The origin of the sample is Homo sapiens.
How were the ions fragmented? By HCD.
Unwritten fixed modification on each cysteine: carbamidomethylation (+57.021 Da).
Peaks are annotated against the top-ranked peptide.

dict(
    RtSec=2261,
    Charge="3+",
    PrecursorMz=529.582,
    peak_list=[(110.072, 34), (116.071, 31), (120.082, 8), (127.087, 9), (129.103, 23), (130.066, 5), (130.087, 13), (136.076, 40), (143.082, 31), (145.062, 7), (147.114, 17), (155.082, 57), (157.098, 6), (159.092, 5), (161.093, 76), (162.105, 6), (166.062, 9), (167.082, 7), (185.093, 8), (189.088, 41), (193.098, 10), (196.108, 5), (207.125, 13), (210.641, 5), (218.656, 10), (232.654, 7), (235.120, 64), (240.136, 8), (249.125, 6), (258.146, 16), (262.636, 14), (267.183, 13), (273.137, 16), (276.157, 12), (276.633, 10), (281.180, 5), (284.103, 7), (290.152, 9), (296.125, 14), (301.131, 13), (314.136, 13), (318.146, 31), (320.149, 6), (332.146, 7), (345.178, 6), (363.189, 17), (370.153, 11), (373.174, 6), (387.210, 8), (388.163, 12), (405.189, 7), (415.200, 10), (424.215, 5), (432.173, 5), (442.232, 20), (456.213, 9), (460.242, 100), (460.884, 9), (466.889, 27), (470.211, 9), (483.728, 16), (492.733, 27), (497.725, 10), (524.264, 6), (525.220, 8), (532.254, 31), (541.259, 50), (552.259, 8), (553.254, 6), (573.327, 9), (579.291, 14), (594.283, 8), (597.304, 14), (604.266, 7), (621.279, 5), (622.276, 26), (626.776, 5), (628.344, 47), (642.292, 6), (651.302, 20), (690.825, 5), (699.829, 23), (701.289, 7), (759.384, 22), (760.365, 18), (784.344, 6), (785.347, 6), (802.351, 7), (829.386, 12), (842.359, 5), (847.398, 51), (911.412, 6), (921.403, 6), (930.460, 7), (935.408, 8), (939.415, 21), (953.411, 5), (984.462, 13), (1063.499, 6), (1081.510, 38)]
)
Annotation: 147.114 y1+, 276.157 y2+, 363.189 y3+, 460.242 y4+, 597.304 y5+, 760.365 y6+, 847.398 y7+, 984.462 y8+, 492.733 y8++, 1081.510 y9+, 541.259 y9++, 651.302 y11++, 699.829 y12++, 466.889 y12+++, 189.088 b2+, 129.103 y1-H2O+, 130.087 y1-NH3+, 345.178 y3-H2O+, 442.232 y4-H2O+, 579.291 y5-H2O+, 290.152 y5-H2O++, 829.386 y7-H2O+, 415.200 y7-H2O++, 483.728 y8-H2O++, 1063.499 y9-H2O+, 532.254 y9-H2O++, 642.292 y11-H2O++, 690.825 y12-H2O++, 405.189 b8-H2O++, 161.093 a2+, 258.146 a3+, 127.087 PG-CO internal, 155.082 PG internal, 157.098 SP-CO internal, 167.082 SP-H2O internal, 185.093 SP internal, 207.125 PH-CO internal, 235.120 PH internal, 273.137 YH-CO internal, 296.125 PSE-H2O internal, 301.131 YH internal, 314.136 PSE internal, 318.146 PGY internal, 370.153 HSY-H2O internal, 388.163 HSY internal, 525.220 HSYH internal, 552.259 PGYPH internal, 622.276 PHSYH internal, 110.072 immonium H, 136.076 immonium Y
Ranked matches:
* TSPGYPHSYHPSEK, probability 0.99
Mods: none; Matched intensity: 70%; Cleavages seen: 11 of 13; Precursor neutral mass: 1585.724 Da